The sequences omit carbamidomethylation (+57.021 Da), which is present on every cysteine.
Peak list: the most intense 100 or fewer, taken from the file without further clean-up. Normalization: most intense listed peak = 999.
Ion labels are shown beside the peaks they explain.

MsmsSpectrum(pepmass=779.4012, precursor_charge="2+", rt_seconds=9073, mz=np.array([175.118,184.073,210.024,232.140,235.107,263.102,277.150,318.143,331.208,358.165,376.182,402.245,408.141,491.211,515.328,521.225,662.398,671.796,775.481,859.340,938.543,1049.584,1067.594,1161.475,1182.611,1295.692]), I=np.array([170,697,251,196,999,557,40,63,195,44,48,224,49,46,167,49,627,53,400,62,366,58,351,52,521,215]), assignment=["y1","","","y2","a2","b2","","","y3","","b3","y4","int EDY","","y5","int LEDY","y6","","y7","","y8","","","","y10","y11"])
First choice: DFLEDYIFLAVGR
Match confidence: 0.60
Alternative assignments: DFLDEYIFLAVGR, 0.35
The peaks leave doubt about the order of one residue pair.

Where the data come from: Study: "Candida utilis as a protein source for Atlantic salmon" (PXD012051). The origin of the sample is Salmo salar. Sample details: material: blood plasma. The peptides result from digestion with trypsin. The experiment used Q Exactive as its mass spectrometer.